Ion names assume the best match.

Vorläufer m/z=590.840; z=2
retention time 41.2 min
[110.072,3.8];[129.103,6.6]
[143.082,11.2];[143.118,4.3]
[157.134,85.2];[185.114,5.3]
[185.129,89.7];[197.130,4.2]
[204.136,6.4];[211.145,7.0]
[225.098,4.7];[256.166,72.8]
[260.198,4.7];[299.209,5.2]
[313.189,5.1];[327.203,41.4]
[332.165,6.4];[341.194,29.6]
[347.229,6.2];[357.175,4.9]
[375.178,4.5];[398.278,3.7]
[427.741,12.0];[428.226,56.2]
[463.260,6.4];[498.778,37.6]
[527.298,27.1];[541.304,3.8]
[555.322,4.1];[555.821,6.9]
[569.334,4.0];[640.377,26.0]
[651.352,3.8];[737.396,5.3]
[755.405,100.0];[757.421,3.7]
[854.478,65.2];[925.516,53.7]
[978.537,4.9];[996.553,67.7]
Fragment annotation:
mz,ion
204.136,y2 +GK
341.194,y3 +H
428.226,y4 +S
527.298,y5 +V
640.377,y6 +I
755.405,y7 +D
854.478,y8 +V
427.741,y8++
925.516,y9 +A
463.260,y9++
996.553,y10 +A
498.778,y10++
555.322,y11++ +L
185.129,b2 +AL
256.166,b3 +A
327.203,b4 +A
541.304,b6 +VD
129.103,y1-H2O
737.396,y7-H2O
978.537,y10-H2O
157.134,a2
299.209,a4
143.082,AA internal
225.098,SH internal
357.175,AAVD internal
110.072,immonium H
Best hit: ALAAVDIVSHGK
Certainty: secure
Close rivals: -
PTMs: none
Chemical formula: C52H89N15O16
Intensity explained: 92%
Bonds covered: 10 of 11
Stretches of unproven order: G11-K12

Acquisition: Sample origin: Homo sapiens. Peptide fragmentation: HCD.